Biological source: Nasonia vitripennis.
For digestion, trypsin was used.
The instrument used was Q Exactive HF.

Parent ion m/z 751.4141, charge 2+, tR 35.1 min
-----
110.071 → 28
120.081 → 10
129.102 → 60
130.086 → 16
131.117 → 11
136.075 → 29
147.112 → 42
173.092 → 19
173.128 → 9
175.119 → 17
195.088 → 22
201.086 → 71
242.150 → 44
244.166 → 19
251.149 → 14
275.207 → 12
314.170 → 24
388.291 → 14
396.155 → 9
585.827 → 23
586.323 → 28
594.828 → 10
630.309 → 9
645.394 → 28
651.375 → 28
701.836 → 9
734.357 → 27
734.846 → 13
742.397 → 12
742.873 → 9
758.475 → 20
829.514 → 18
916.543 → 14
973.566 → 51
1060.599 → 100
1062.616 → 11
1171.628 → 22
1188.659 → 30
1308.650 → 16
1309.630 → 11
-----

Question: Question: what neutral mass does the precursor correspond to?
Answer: The value is 1500.814 Da, the product of (m/z − 1.00728) and 2.

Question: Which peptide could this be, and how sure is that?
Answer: AEIQSGSALGAELKK (almost certain)

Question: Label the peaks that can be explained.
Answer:
y1-H2O 129.102
y1-NH3 130.086
y1 147.112
a2 173.092
b2 201.086
int IQ 242.150
y2 275.207
b3 314.170
y3 388.291
y12-H2O(2+) 585.827
y12-NH3(2+) 586.323
y12(2+) 594.828
y6 645.394
y13(2+) 651.375
y7 758.475
y8 829.514
y9 916.543
y10 973.566
y11 1060.599
y12-NH3 1171.628
y12 1188.659

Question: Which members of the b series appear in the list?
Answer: b2 and b3.

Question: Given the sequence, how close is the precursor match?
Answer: The deviation from the calculated m/z of 751.4147 is -0.7 ppm.